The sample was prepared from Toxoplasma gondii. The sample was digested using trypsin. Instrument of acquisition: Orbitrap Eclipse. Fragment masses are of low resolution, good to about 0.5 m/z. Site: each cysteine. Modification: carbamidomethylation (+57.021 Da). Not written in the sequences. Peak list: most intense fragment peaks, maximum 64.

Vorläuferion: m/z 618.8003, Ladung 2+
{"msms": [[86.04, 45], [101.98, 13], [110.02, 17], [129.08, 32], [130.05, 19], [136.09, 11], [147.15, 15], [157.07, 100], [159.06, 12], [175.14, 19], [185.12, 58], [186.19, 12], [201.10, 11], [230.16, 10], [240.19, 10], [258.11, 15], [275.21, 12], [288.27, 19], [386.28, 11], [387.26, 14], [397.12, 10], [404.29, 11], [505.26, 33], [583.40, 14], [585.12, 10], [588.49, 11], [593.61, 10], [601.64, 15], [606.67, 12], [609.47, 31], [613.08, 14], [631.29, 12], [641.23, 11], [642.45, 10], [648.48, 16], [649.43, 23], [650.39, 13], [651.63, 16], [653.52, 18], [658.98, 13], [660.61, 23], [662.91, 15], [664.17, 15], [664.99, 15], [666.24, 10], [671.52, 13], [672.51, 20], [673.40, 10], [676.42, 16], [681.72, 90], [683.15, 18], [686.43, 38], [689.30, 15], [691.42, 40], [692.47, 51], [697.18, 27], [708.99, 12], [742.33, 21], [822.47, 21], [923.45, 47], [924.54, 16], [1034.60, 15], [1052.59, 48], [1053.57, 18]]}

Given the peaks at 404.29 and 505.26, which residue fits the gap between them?
Gap: 100.97 | Match: threonine (T) | Residue mass: 101.05

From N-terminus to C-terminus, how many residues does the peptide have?
Residue count: 10.

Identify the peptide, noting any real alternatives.
ALETMWTEQK
Confidence: 99%

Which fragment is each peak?
y1 at 147.15; y2 at 275.21; y3 at 404.29; y4 at 505.26; y5 at 691.42; y6 at 822.47; y7 at 923.45; y8 at 1052.59; y9 2+ at 583.40; b2 at 185.12; y1-H2O at 129.08; y3-H2O at 386.28; a2 at 157.07; a4 or y3-NH3 at 387.26; p-H2O 2+ at 609.47; imm. L/I at 86.04; imm. W at 159.06; y7 13C at 924.54; y8 13C at 1053.57

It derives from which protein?
Uncharacterized protein (TGME49_244470, S8GFE9), residues 1312 to 1321.

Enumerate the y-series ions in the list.
y1, y2, y3, y4, y5, y6, y7, y8 and y9.

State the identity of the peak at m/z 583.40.
Identity of m/z 583.40: y9 2+ - the last 9 residues (LETMWTEQK), charge 2+.